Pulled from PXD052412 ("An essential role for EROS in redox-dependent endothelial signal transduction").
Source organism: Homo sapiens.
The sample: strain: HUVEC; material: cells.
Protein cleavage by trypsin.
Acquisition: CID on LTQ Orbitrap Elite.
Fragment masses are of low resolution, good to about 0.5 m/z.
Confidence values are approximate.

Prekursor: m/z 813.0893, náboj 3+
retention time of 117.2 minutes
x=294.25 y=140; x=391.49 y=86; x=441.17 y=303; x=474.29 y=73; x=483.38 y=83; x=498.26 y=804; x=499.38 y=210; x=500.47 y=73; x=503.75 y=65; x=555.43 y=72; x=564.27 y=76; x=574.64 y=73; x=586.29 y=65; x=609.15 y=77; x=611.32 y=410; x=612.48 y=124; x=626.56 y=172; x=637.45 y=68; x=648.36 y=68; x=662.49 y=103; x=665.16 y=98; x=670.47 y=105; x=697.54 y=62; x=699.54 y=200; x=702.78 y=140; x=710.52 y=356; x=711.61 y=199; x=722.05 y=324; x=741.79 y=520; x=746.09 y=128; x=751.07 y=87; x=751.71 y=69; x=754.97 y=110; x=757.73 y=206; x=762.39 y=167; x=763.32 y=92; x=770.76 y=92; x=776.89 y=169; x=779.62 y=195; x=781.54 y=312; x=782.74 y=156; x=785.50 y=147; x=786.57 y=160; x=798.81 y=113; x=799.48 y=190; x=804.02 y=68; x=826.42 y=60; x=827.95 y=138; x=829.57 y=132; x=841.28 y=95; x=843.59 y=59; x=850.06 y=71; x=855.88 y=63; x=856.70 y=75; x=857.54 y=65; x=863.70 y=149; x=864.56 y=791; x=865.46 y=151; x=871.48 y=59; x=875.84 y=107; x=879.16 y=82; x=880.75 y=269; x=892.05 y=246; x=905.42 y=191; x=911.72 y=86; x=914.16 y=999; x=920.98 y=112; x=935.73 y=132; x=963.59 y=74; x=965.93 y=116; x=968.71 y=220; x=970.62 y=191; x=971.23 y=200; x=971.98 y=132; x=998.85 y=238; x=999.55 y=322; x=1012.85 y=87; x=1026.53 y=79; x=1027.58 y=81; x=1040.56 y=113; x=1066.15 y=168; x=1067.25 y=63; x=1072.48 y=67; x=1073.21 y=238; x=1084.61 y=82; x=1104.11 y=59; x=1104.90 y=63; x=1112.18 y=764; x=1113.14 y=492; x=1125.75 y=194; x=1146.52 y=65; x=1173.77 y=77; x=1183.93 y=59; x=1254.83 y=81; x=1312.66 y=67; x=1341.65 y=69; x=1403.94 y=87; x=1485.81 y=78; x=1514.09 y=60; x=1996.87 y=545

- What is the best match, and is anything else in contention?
  TLPDGAAAESLVESSEVAVIGFFK [99%]

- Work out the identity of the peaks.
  {"294.25": "y(2)", "441.17": "y(3)", "498.26": "y(4)", "611.32": "y(5)", "710.52": "y(6)", "781.54": "y(7)", "391.49": "y(7)²⁺", "880.75": "y(8)", "1312.66": "y(12)", "1112.18": "y(22)²⁺", "555.43": "b(6)", "626.56": "b(7)", "826.42": "b(9)", "1026.53": "b(11)", "1125.75": "b(12)", "1254.83": "b(13)", "1341.65": "b(14)", "779.62": "b(16)²⁺", "864.56": "b(18)²⁺", "914.16": "b(19)²⁺", "970.62": "b(20)²⁺", "1996.87": "b(21)", "998.85": "b(21)²⁺", "1072.48": "b(22)²⁺", "968.71": "y(19)-H2O²⁺", "662.49": "b(14)-H2O²⁺", "499.38": "y(4) 13C", "612.48": "y(5) 13C", "711.61": "y(6) 13C", "782.74": "y(7) 13C"}